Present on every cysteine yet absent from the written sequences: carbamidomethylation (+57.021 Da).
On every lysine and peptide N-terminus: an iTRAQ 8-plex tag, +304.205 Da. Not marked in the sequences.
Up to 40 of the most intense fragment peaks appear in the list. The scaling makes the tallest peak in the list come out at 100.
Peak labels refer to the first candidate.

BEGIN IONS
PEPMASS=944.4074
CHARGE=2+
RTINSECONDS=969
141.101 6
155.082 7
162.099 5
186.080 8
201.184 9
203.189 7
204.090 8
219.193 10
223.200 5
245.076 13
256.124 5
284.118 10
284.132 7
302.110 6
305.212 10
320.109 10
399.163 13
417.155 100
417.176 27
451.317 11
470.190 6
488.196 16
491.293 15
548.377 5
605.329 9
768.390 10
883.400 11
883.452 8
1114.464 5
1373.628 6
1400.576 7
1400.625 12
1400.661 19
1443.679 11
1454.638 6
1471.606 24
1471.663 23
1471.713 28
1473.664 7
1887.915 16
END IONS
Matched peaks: 320.109 y3 +GED | 417.155 y4 +P | 488.196 y5 +A | 491.293 b1 +W | 605.329 b2 +N | 768.390 b3 +Y | 1400.625 b10 | 1471.663 b11 +A | 245.076 y2-H2O | 470.190 y5-H2O | 1454.638 b11-NH3 | 305.212 whole tag
Call: WNYDGSSTGQAPGED
Certainty: 0.90
Modifications: only the fixed ones; Molecular formula: C73[13C]7H114N21[15N]O31; Intensity explained: 44%; Cleavages seen: 6 of 14; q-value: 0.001; Measured neutral mass: 1886.800 Da; Order taken from the database: D4-Q10, G13-D15

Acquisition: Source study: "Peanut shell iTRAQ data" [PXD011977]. The sample was sourced from Arachis hypogaea. The sample: run type: fraction series; material: shell; extract: high-pH reversed-phase peptide fraction; itraq channels: mixed treatment conditions. Proteins were cut into peptides with trypsin. The instrument used was TripleTOF 5600.